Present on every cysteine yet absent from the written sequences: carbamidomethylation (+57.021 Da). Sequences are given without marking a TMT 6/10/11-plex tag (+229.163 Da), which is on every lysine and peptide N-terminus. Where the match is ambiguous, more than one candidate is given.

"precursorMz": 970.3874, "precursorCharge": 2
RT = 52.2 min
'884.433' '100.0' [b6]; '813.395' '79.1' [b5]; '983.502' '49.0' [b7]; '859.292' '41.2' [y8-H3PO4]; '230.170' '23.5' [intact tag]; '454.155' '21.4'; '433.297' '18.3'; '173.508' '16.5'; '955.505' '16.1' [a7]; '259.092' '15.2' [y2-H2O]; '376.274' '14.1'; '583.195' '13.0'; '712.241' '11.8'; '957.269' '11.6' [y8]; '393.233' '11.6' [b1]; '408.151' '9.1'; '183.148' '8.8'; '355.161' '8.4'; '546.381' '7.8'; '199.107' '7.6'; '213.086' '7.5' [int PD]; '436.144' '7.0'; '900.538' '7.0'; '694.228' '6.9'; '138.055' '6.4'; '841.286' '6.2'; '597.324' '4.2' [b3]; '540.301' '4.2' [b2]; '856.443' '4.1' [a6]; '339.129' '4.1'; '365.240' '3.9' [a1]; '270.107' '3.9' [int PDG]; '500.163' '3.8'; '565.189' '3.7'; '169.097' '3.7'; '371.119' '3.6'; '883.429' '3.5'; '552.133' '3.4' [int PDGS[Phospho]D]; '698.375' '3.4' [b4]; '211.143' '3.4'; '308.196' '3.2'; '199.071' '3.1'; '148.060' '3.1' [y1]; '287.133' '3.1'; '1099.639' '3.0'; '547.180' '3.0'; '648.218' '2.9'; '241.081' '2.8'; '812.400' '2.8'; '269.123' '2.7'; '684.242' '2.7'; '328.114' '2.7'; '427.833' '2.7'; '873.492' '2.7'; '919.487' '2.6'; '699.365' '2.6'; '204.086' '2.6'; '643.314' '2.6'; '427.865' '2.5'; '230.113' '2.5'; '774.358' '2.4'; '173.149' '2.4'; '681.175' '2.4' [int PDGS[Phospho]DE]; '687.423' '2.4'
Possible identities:
- YFGTDAVPDGS[Phospho]DEEE [confident, 99%]
PTMs: phosphorylation on S11
Calculated mass: 1938.7611 Da
Cleavages seen: 8 of 14
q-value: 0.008
Source protein: Uridine-cytidine kinase-like 1 (UCKL1, Q9NWZ5)
Organism: Homo sapiens
Observed mass: 1938.760 Da
Specificity: one end was not made by the enzyme
Stretches of unproven order: P8-E14

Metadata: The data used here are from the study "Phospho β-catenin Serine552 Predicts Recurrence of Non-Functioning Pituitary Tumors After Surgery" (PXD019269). The sample was taken from Homo sapiens. The sample: material: pituitary tumour tissue; clinical group: non-functioning pituitary tumour; extract: TiO2 phosphopeptide enrichment; tmt channels: non-invasive/non-recurrent (126), invasive (127, 129), recurrent (130); fraction: bRPLC fraction 10. The peptides come from proteins digested with trypsin. Acquired on LTQ Orbitrap with HCD.